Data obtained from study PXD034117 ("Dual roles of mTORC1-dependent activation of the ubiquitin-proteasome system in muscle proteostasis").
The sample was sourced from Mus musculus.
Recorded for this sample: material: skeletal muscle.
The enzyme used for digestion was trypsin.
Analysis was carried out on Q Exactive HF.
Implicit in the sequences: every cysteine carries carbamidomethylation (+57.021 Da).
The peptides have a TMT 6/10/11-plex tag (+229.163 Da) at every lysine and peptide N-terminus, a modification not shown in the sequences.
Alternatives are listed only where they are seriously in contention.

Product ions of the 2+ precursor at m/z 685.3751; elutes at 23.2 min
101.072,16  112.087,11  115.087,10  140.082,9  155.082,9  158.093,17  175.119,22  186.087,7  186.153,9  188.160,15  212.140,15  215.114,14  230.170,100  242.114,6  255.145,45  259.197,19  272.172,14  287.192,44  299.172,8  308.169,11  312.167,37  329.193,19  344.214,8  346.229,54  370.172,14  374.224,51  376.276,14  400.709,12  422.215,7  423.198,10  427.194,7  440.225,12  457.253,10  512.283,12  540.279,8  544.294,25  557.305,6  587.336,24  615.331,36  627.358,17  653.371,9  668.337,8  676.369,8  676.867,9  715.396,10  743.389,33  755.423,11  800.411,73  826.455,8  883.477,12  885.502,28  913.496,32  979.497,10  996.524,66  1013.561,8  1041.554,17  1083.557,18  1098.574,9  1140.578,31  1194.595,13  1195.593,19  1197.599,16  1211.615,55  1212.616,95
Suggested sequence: GSP[Oxidation]GAQGLQGPR - 0.90
PTMs: oxidation on P3
Monoisotopic mass: 1368.7313 Da
Matched intensity: 71%
Backbone bonds with an ion: 11 of 11
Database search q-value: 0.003
Protein match: Collagen alpha-1(II) chain (Col2a1, P28481)
Organism: Mus musculus
Neutral mass: 1368.736 Da
Order taken from the database: none
Peak labels: [(230.170, "tag ion"), (800.411, "b7"), (996.524, "y10"), (346.229, "a2"), (374.224, "b2"), (255.145, "y2-NH3"), (287.192, "b1"), (312.167, "y3-NH3"), (615.331, "b5"), (743.389, "b6"), (913.496, "b8"), (885.502, "a8"), (544.294, "b4"), (587.336, "a5"), (175.119, "y1"), (329.193, "y3"), (259.197, "a1"), (1083.557, "y11"), (158.093, "y1-NH3"), (1041.554, "b9"), (627.358, "y6"), (101.072, "imm. Q"), (370.172, "internal P[Oxidation]GAQ"), (272.172, "y2"), (883.477, "y9"), (440.225, "y4-NH3"), (755.423, "y7"), (112.087, "imm. R-NH3"), (457.253, "y4"), (979.497, "y10-NH3"), (715.396, "a6"), (1098.574, "b10"), (155.082, "internal GP"), (676.867, "precursor-NH3++"), (540.279, "internal P[Oxidation]GAQGL"), (826.455, "y8"), (299.172, "internal QGL"), (1013.561, "a9"), (676.369, "precursor-H2O++"), (427.194, "internal P[Oxidation]GAQG"), (186.087, "internal QG"), (242.114, "internal P[Oxidation]GA")]